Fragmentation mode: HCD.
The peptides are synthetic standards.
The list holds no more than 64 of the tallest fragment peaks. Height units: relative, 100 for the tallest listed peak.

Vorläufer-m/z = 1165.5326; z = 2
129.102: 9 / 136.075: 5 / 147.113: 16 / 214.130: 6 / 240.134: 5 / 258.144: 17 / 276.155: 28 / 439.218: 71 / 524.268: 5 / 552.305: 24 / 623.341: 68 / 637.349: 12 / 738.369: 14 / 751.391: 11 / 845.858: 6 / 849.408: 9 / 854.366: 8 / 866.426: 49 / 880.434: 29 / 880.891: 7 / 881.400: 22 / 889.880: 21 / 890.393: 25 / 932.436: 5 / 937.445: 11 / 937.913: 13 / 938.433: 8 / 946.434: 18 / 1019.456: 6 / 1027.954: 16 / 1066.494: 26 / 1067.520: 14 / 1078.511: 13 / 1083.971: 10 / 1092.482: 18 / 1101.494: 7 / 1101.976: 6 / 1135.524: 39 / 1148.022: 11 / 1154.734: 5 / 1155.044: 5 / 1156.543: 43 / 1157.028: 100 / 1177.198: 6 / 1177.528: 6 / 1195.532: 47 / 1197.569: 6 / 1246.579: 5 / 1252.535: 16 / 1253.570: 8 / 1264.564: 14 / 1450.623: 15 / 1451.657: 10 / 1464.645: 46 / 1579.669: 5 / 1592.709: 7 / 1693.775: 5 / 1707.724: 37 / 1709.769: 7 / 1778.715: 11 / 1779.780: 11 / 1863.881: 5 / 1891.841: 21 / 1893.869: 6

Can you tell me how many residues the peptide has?
20 amino acid residues.

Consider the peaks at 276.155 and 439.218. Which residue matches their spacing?
The residue matching the gap of 163.063 is tyrosine (Y), residue mass 163.063.

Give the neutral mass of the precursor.
2329.051 Da, the result of (m/z minus 1.00728) times 2.

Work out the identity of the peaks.
129.10 [y1-H2O+]; 136.08 [imm. Y]; 147.11 [y1+]; 214.13 [b2+]; 258.14 [y2-H2O+]; 276.16 [y2+]; 439.22 [y3+]; 524.27 [b4+]; 552.31 [y4+]; 623.34 [y5+]; 637.35 [b5+]; 738.37 [y6+]; 751.39 [b6+]; 845.86 [b15-NH3++]; 849.41 [y7-NH3+]; 854.37 [b15++]; 866.43 [y7+]; 880.43 [b7+]; 880.89 [b16-H2O++]; 889.88 [b16++]; 937.45 [b8+]; 937.91 [b17-NH3++]; 946.43 [b17++]; 1019.46 [b18-NH3++]; 1027.95 [b18++]; 1066.49 [b9+]; 1078.51 [y9+]; 1083.97 [b19-NH3++]; 1092.48 [b19++]; 1135.52 [y10+]; 1156.54 [p-H2O++]; 1157.03 [p-NH3++]; 1177.53 [b10-H2O+]; 1195.53 [b10+]; 1246.58 [y11-H2O+]; 1252.54 [b11+]; 1264.56 [y11+]; 1450.62 [y13+]; 1464.65 [b13+]; 1579.67 [y14+]; 1592.71 [b14+]; 1707.72 [b15+]; 1891.84 [b17+]

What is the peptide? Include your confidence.
- GRYFLNEGEEGPDQDALYEK (prob. 99%)

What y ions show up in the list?
y1, y2, y3, y4, y5, y6, y7, y9, y10, y11, y13 and y14.

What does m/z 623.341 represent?
m/z 623.341 is identified as y5+, representing the last 5 residues (ALYEK), charge 1+.